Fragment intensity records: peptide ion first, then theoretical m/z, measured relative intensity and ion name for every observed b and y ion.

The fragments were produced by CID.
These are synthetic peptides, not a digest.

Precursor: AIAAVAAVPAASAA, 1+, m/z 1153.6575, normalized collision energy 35
426.271 : 3 b_5
487.251 : 22 y_6
497.308 : 9 b_6
568.345 : 39 b_7
586.320 : 6 y_7
657.357 : 2 y_8
667.414 : 100 b_8
728.394 : 3 y_9
764.466 : 3 b_9
827.462 : 1 y_10
835.504 : 7 b_10
898.499 : 2 y_11
906.541 : 34 b_11
993.573 : 28 b_12
1064.610 : 42 b_13
1082.620 : 6 y_13

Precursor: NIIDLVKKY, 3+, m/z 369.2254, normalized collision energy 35
228.134 : 10 b_2
325.715 : 2 y_5++
383.229 : 5 y_6++
439.771 : 100 y_7++
496.313 : 6 y_8++

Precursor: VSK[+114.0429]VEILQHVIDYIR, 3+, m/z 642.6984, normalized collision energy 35
429.246 : 14 b_3
451.266 : 26 y_3
458.256 : 19 y_7++
522.285 : 3 y_8++
528.314 : 11 b_4
566.293 : 18 y_4
574.825 : 18 b_9++
578.827 : 23 y_9++
624.359 : 33 b_10++
635.369 : 14 y_10++
657.357 : 4 b_5
679.377 : 35 y_5
680.901 : 19 b_11++
699.891 : 55 y_11++
738.414 : 16 b_12++
749.425 : 100 y_12++
770.441 : 7 b_6
778.446 : 17 y_6
819.946 : 4 b_13++
870.494 : 21 y_13++
876.488 : 3 b_14++
883.525 : 5 b_7
914.010 : 16 y_14++
915.505 : 18 y_7
1011.583 : 3 b_8
1043.563 : 3 y_8

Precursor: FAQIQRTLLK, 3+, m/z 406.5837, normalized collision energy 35
130.602 : 2 y_2++
147.113 : 3 y_1
187.144 : 5 y_3++
219.113 : 17 b_2
260.197 : 2 y_2
315.719 : 3 y_5++
347.171 : 4 b_3
373.281 : 2 y_3
379.748 : 6 y_6++
423.235 : 2 b_7++
436.290 : 31 y_7++
460.255 : 1 b_4
474.329 : 1 y_4
479.777 : 6 b_8++
500.319 : 95 y_8++
535.838 : 100 y_9++